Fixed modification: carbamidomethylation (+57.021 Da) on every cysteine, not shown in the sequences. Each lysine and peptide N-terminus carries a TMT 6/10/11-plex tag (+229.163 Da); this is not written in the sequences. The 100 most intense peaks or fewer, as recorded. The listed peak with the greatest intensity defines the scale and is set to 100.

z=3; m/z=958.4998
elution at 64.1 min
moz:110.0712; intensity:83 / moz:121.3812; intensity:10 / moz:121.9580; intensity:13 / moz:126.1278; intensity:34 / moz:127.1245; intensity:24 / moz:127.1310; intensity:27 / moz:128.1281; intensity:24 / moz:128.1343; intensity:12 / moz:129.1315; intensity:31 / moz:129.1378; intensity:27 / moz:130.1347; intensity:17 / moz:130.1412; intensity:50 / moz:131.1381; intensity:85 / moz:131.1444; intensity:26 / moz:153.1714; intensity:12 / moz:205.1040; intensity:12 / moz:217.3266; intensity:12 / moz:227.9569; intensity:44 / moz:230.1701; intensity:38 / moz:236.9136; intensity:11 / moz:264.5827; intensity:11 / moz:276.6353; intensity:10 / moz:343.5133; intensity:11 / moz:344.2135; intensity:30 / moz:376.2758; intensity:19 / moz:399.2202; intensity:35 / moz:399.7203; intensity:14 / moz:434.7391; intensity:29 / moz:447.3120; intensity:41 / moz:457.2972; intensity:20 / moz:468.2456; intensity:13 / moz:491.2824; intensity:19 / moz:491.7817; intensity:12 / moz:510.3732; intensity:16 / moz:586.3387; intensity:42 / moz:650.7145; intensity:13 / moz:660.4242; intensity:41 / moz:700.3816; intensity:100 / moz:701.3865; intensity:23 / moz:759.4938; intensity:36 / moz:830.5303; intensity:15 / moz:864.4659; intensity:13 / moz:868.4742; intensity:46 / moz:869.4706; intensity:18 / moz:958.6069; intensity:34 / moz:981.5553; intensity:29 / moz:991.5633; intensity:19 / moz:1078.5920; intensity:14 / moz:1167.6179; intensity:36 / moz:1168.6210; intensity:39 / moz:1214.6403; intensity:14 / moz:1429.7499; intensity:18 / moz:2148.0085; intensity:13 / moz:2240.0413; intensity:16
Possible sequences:
* NIENPAIADVYTEHSCAVNVAK (firm, 99%)
Molecular formula: C119[13C]8H203N31[15N]2O40S | Theoretical neutral mass: 2872.4795 Da | Precursor mass error: -0.7 ppm | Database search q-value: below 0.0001 | Measured neutral mass: 2872.478 Da | Stretches of unproven order: P5-A6, A8-D9, V10-Y11, T12-E13, H14-C16, N19-V20
Annotation:
H immonium	110.0712
reporter ion	126.1278
reporter ion	127.1245
reporter ion	127.1310
reporter ion	128.1281
reporter ion	128.1343
reporter ion	129.1315
reporter ion	129.1378
reporter ion	130.1347
reporter ion	130.1412
reporter ion	131.1381
reporter ion	131.1444
cleaved tag	230.1701
b1	344.2135
y1	376.2758
internal IADV	399.2202
y2	447.3120
b2	457.2972
internal PAIAD	468.2456
b3	586.3387
y4	660.4242
b4	700.3816
b4 13C	701.3865
y5	759.4938
y6	830.5303
b6	868.4742
b6 13C	869.4706
b7	981.5553
b9	1167.6179
b9 13C	1168.6210
y9	1214.6403
b11	1429.7499

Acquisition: The origin of the sample is Drosophila melanogaster. The sample: material: embryos; time: 18-24 h after egg laying; extract: anti-HA immunoprecipitation; mixed conditions: BRWD3-HA IP and Oregon-R control IP, 3 replicates each. The proteins underwent trypsin digestion. Instrument and fragmentation method: Orbitrap Fusion, HCD.